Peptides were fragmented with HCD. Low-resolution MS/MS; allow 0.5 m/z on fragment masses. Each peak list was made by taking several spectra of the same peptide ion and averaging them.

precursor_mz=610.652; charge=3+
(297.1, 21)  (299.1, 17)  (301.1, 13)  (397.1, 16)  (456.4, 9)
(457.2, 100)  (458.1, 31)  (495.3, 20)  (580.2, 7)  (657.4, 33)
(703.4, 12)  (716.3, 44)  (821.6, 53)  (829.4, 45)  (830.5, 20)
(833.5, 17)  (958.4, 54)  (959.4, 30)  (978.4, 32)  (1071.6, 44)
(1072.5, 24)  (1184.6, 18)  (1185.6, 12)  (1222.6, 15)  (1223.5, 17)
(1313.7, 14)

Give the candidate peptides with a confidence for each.
TSDGGVELLELMKPGQR
Confidence: 0.99

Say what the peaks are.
{"457.2": "y4+", "458.1": "y4+ isotope", "657.4": "y11++", "716.3": "y6+", "821.6": "y15++", "829.4": "y7+", "830.5": "y7+ isotope", "958.4": "y8+", "959.4": "y8+ isotope", "1071.6": "y9+", "1072.5": "y9+ isotope", "1184.6": "y10+", "1185.6": "y10+ isotope", "1313.7": "y11+"}

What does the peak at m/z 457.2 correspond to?
The ion y4+ accounts for m/z 457.2: the last 4 residues (PGQR), charge 1+.